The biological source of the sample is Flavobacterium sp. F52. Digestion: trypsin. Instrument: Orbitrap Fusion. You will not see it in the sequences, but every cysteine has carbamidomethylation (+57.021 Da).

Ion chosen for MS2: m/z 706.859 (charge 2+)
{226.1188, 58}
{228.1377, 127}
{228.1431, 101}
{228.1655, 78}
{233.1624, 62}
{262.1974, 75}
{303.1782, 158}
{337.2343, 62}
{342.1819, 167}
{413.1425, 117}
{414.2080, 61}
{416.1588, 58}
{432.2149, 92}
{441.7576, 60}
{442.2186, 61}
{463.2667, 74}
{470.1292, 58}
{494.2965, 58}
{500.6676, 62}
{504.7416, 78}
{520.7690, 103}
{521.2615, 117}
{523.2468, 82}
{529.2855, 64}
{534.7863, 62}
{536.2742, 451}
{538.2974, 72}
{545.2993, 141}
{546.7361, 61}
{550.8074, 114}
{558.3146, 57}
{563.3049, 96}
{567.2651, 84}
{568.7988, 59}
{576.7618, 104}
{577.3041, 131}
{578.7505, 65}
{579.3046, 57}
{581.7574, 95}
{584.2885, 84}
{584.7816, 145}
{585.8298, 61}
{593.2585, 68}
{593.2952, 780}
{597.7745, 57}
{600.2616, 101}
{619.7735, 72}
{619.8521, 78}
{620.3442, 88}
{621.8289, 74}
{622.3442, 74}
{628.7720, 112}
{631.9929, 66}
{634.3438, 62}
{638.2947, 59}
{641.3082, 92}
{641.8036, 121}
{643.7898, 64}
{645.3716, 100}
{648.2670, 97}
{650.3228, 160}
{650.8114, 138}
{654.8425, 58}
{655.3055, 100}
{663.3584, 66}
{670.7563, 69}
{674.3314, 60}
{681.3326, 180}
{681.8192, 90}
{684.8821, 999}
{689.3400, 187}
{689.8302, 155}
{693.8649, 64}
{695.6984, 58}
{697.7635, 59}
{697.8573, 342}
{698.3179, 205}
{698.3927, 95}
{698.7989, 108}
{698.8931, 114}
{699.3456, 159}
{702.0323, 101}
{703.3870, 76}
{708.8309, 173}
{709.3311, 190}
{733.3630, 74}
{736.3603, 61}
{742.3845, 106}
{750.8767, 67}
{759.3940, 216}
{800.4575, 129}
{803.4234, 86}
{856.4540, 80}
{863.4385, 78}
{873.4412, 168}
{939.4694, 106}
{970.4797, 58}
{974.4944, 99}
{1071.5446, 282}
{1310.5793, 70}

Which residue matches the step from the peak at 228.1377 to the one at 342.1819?
A gap of 114.0442 fits asparagine (N), residue mass 114.0429.

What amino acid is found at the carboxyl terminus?
Arginine [R].

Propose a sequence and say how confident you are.
LNNPTNDVLEQR
P(correct): 0.99

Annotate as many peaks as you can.
228.1377 b2; 303.1782 y2; 342.1819 b3; 414.2080 y3-H2O; 432.2149 y3; 523.2468 b5-NH3; 536.2742 y9^2; 545.2993 y4; 584.2885 y10-H2O^2; 584.7816 y10-NH3^2; 593.2952 y10^2; 641.3082 y11-H2O^2; 641.8036 y11-NH3^2; 650.3228 y11^2; 697.8573 p-H2O^2; 742.3845 y6-NH3; 759.3940 y6; 873.4412 y7; 974.4944 y8; 1071.5446 y9

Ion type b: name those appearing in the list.
b2 and b3.

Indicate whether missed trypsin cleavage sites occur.
No.

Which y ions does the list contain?
y2, y3, y4, y6, y7, y8, y9, y10 and y11.